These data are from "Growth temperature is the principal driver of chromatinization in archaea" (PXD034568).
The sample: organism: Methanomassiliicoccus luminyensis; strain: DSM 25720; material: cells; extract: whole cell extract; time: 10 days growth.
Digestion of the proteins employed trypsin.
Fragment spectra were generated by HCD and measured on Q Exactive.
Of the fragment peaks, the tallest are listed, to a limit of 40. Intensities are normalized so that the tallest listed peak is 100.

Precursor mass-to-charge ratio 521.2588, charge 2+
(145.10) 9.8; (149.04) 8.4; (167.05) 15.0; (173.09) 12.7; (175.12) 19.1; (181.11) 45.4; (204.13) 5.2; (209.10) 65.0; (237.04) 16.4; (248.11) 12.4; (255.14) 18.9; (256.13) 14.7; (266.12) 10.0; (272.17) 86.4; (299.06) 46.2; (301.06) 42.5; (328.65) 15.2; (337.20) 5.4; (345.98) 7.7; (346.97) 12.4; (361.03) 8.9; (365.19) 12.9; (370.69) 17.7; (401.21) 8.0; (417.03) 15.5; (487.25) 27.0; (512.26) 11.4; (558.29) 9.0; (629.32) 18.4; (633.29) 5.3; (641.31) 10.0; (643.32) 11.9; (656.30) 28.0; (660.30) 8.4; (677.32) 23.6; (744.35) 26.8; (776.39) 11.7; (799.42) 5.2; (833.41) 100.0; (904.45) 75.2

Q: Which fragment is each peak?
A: 175.12 -> y1, 181.11 -> a2, 209.10 -> b2, 248.11 -> b3-H2O, 255.14 -> y2-NH3, 266.12 -> b3, 272.17 -> y2, 337.20 -> a4, 365.19 -> b4, 401.21 -> y3, 512.26 -> b5, 641.31 -> b6, 660.30 -> y5-NH3, 677.32 -> y5, 776.39 -> y6, 833.41 -> y7, 904.45 -> y8

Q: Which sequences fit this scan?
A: HAGVFEEPR
Chance of being right: 0.99
Other contenders: none close

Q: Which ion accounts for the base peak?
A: The ion at m/z 833.41 is y7, corresponding to the last 7 residues (GVFEEPR), charge 1+.

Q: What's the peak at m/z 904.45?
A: The peak at m/z 904.45 is assigned to y8, which represents the last 8 residues (AGVFEEPR), charge 1+.